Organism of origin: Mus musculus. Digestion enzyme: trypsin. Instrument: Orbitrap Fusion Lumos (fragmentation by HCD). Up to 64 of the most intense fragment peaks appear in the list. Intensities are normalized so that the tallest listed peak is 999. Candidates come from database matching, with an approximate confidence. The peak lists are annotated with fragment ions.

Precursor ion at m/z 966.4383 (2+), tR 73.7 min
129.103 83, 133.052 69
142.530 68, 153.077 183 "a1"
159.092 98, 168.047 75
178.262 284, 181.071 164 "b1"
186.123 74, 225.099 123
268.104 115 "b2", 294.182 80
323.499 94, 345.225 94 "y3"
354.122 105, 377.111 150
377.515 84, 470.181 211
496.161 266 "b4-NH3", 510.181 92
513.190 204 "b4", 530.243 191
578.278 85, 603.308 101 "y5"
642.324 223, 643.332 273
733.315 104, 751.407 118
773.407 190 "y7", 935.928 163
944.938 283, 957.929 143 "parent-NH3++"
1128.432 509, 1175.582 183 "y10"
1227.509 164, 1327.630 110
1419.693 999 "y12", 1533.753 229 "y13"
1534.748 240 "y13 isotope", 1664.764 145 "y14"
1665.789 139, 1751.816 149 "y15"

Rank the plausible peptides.
[+43.0058]-HSMNPFC[+57.0215]EIAVEEAVR
Estimated confidence: 85%

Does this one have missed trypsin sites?
Zero.

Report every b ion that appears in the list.
b1, b2 and b4.